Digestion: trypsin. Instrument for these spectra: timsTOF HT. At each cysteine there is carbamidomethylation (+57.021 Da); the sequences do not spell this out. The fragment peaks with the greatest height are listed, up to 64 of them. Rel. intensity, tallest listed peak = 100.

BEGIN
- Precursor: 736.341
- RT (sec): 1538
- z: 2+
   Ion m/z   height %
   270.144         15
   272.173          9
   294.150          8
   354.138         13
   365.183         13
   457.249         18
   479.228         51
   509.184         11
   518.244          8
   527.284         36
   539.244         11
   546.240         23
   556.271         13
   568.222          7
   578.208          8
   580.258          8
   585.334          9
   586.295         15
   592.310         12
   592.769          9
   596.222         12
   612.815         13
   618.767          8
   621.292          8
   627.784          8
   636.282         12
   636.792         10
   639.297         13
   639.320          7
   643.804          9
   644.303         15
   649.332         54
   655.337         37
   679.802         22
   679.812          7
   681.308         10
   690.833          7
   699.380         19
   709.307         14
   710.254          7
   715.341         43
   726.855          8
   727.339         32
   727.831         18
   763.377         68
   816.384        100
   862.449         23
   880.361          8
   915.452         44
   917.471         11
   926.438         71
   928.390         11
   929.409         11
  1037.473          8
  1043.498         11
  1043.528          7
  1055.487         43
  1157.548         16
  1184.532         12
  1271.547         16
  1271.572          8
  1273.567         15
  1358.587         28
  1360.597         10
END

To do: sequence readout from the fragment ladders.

A precursor at m/z 736.341 with charge 2+ means a neutral mass of 1470.667 Da.

Stepping through the y ions from the C-terminus, beginning from water plus a proton (19.018):
y2 294.150: +275.132 = a gap (could be F + Q, or K + M(+15.99), in either order)
y3 365.183: +71.033 = A
y4 479.228: +114.045 = N
y5 592.310: +113.082 = L/I
y6 649.332: +57.022 = G
y7 763.377: +114.045 = N
y8 926.438: +163.061 = Y
y9 1055.487: +129.049 = E
y10 1184.532: +129.045 = E
y11 1271.547: +87.015 = S
y12 1358.587: +87.040 = S
End of the y ladder to MH+: 113.09 = L/I

The b ions, taken from the N-terminus, build up from a proton (1.007):
b ion 546.240: +545.233 = an unread stretch
b ion 709.307: +163.067 = Y
b ion 880.361: +171.054 = a gap (could be G + N, in either order)

The steps fix LSSEEYNGLNA[275.132], where a mass stands for residues that they leave open. Any L could be I.

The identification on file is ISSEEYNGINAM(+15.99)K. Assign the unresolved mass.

- M(+15.99)K: calculated 275.130, observed 275.132
Its calculated mass is 1470.666 Da, and the precursor gives 1470.667.

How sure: 0.99
Ions assigned: y2 = 294.150, y3 = 365.183, y4 = 479.228, y5 = 592.310, y6 = 649.332, y7 = 763.377, y8 = 926.438, y9 = 1055.487, y10 = 1184.532, y10++ = 592.769, y11 = 1271.547, y11++ = 636.282, y12 = 1358.587, y12++ = 679.802, b5 = 546.240, b6 = 709.307, b8 = 880.361, y6-CH4SO = 585.334, y7-CH4SO = 699.380, y9-H2O = 1037.473, b3-H2O = 270.144, a5 = 518.244, a6 = 681.308, precursor-H2O++ = 727.339, precursor-NH3++ = 727.831, internal-SEEY = 509.184